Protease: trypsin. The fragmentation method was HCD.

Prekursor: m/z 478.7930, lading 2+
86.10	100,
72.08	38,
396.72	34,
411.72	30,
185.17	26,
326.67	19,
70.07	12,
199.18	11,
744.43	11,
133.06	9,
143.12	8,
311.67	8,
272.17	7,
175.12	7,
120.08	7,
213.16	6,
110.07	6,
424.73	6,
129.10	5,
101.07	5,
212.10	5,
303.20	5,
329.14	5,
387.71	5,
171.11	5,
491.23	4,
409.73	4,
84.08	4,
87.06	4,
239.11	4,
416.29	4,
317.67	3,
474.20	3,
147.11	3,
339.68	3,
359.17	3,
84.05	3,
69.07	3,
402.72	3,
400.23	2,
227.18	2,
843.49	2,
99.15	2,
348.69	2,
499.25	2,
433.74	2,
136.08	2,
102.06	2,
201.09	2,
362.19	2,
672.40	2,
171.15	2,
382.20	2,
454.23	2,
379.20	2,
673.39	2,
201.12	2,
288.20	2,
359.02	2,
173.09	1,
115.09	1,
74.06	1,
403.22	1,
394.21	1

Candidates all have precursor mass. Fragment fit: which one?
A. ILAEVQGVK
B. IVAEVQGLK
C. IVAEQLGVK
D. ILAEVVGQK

C; IVAEQLGVK.

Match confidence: 99%
Explained peaks:
y1 147.11
y3 303.20
y4 416.29
y6 673.39
y7 744.43
y8 843.49
b2 213.16
y1-H2O 129.10
a2 185.17
internal VA-CO 143.12
internal VA 171.11
internal AE-CO 173.09
internal AE 201.09
internal AEQ 329.14
imm(V) 72.08
imm(E-H2O) 84.05
imm(K-NH3) 84.08
imm(L/I) 86.10
imm(Q) 101.07
imm(E) 102.06